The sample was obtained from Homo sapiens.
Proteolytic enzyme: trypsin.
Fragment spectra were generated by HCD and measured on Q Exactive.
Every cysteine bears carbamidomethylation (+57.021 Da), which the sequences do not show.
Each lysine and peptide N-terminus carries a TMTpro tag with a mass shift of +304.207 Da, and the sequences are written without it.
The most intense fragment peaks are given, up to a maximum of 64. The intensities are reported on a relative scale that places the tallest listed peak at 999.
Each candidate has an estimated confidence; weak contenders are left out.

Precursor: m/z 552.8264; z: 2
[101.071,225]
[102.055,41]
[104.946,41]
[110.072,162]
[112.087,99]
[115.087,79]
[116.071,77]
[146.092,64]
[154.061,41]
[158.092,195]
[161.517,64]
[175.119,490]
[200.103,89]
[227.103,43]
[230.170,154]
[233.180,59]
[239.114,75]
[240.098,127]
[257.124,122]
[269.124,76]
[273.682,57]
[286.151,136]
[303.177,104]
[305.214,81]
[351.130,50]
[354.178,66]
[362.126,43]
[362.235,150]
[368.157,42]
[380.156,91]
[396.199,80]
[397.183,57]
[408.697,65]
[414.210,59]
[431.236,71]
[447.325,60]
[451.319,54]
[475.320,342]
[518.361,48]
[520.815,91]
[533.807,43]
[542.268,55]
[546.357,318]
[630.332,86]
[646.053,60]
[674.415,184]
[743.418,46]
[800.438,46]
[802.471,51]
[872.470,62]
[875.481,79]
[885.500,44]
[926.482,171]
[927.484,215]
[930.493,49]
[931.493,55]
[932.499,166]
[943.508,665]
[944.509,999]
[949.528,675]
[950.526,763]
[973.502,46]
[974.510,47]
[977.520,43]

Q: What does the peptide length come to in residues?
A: 7 residues in total.

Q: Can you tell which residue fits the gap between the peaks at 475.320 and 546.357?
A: That is a gap of 71.037, so it matches alanine (A) (residue mass 71.037).

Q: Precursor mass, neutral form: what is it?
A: 1103.638 Da, calculated as (m/z − 1.00728) × 2.

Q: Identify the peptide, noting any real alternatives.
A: GLAQQQR - 99%

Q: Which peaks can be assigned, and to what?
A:
immonium Q: 101.071
immonium R-NH3: 112.087
y1-NH3: 158.092
y1: 175.119
y2-NH3: 286.151
y2: 303.177
intact tag: 305.214
b1: 362.235
y3-NH3: 414.210
y3: 431.236
a2: 447.325
b2: 475.320
a3: 518.361
y4-NH3: 542.268
b3: 546.357
y5: 630.332
b4: 674.415
y6: 743.418
b5: 802.471

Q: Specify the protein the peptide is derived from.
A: Cyclin-A2 (CCNA2, P20248), residues 60 to 66.

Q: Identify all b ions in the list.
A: b1, b2, b3, b4 and b5.

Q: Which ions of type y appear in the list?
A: y1, y2, y3, y5 and y6.

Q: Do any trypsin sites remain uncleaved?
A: No.